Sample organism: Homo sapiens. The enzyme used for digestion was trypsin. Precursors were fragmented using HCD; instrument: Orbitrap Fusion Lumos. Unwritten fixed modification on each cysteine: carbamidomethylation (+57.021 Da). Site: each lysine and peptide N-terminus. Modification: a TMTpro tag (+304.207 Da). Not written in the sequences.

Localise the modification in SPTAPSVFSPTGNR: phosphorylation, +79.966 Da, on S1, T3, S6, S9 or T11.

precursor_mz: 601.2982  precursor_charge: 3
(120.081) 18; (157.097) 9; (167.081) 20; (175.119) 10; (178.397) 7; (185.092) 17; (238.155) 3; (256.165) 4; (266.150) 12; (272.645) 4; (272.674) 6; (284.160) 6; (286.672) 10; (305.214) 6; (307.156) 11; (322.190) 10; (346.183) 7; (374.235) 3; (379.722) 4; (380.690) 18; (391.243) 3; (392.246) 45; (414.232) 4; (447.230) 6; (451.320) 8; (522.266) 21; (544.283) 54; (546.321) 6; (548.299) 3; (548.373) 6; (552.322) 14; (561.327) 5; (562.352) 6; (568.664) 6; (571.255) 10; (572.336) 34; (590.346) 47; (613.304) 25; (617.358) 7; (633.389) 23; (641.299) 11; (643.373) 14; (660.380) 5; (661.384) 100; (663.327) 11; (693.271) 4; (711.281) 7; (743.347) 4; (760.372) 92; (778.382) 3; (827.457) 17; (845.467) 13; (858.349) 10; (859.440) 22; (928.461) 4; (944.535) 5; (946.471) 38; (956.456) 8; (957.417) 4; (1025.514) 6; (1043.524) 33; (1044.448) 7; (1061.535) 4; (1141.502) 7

The position is S9, as in SPTAPSVFS[+79.9663]PTGNR. When tested against y5(2+) at 272.645, y4 at 447.230 and y5 at 544.283, the placement at S9 holds and the placement at T11 does not. Agreement with y6 at 711.281, b6 at 845.467 and y7 at 858.349 is found for S9 but not for S6. Fits S9, not T3: b3 at 590.346, b4 at 661.384 and b6 at 845.467.

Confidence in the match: 0.99
Ions assigned: 120.081 -> imm F, 157.097 -> PS-28 internal, 167.081 -> PS-18 internal, 175.119 -> y1, 185.092 -> PS internal, 266.150 -> PSV-18 internal, 272.645 -> y5(2+), 284.160 -> PSV internal, 305.214 -> intact tag, 307.156 -> y6-98(2+), 346.183 -> y3, 380.690 -> y7-98(2+), 392.246 -> b1, 447.230 -> y4, 522.266 -> y10-98(2+), 544.283 -> y5, 562.352 -> a3, 571.255 -> y10(2+), 572.336 -> b3-18, 590.346 -> b3, 613.304 -> y6-98, 633.389 -> a4, 643.373 -> b4-18, 661.384 -> b4, 693.271 -> y6-18, 711.281 -> y6, 760.372 -> y7-98, 827.457 -> b6-18, 845.467 -> b6, 858.349 -> y7, 859.440 -> y8-98, 944.535 -> b7, 946.471 -> y9-98, 957.417 -> y8, 1043.524 -> y10-98, 1044.448 -> y9, 1141.502 -> y10